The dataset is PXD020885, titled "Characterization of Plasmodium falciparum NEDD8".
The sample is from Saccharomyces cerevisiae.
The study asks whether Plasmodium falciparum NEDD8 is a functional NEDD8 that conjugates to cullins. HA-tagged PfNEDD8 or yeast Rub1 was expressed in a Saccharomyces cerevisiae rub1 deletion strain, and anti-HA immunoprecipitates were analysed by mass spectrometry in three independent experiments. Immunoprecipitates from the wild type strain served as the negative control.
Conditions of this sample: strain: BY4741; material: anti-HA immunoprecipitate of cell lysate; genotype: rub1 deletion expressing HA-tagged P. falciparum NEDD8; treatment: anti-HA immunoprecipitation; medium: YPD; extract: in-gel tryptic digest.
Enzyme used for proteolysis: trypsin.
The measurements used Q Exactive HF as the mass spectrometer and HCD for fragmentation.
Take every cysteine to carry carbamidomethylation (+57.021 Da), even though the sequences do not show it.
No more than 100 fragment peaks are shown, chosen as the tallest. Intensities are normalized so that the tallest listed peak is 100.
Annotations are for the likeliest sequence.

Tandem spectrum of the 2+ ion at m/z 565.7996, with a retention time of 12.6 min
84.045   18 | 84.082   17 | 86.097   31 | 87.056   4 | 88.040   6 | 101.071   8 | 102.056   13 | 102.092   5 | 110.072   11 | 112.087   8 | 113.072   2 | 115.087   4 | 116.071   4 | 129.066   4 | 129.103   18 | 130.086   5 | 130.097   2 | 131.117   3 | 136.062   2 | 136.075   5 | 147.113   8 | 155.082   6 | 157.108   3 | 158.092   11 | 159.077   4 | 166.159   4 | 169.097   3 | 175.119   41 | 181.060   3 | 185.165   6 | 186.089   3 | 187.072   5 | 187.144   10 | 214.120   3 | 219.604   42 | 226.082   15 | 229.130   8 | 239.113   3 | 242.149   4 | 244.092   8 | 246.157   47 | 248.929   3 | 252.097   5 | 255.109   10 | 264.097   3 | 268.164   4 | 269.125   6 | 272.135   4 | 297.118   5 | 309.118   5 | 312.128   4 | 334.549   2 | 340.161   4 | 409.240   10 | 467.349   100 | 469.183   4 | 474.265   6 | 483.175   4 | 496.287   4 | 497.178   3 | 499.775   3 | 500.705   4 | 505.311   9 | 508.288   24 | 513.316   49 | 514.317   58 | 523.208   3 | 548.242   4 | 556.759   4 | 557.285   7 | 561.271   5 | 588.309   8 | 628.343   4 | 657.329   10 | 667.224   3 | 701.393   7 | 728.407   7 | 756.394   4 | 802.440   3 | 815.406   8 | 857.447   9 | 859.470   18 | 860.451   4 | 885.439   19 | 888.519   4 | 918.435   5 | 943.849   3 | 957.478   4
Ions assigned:
mz,ion
175.119,y1
246.157,y2
474.265,y4
588.309,y5
701.393,y6
802.440,y7
859.470,y8
508.288,y9++
272.135,b2
657.329,b6
756.394,b7
885.439,b8
157.108,y1-H2O
158.092,y1-NH3
229.130,y2-NH3
499.775,y9-NH3++
255.109,b2-NH3
312.128,b3-NH3
88.040,a1
728.407,a7
857.447,a8
557.285,precursor-NH3++
84.045,imm. E-H2O
86.097,imm. L/I
87.056,imm. N
102.056,imm. E
112.087,imm. R-NH3
Sequence: DRGTINVEAR
Match confidence: firm, 99%
Alternatives: n/a
Elemental formula: C45H79N17O17; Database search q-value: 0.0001; Observed mass: 1129.585 Da; Stretches of unproven order: none